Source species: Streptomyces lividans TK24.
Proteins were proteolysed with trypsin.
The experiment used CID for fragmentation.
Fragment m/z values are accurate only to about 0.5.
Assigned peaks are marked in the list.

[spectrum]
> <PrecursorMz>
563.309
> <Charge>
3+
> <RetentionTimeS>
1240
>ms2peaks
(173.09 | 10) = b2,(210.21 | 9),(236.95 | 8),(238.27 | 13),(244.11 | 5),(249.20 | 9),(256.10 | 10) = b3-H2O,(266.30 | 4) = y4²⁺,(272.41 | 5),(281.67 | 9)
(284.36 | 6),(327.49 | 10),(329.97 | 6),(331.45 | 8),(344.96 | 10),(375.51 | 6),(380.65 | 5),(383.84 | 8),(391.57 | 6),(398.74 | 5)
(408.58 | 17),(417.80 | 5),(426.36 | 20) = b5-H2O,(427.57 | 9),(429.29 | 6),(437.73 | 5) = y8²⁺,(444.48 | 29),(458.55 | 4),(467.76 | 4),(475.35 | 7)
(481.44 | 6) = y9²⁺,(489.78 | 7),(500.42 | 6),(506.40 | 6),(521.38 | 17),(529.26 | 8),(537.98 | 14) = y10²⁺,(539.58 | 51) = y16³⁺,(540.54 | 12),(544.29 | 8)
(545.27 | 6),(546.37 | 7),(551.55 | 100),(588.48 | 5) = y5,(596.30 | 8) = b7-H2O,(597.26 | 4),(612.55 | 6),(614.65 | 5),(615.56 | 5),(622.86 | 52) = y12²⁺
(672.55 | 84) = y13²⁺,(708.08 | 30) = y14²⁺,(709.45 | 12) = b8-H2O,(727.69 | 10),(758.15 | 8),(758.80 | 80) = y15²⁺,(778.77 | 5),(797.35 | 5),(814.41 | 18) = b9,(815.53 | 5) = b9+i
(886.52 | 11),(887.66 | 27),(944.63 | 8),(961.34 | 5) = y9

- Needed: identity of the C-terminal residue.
  Arginine, R.

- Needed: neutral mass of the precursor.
  It is 1686.905 Da, since (m/z − 1.00728) × 3 gives that value.

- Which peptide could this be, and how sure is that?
  ATTAVIGLSGTQGAERR, probability 99%

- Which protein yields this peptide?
  Secreted esterase (SLIV_05470, A0ABM5QWC5), residues 94 to 110.

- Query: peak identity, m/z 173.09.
  m/z 173.09 represents b2, namely the first 2 residues (AT), charge 1+.

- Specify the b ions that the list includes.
  b2 and b9.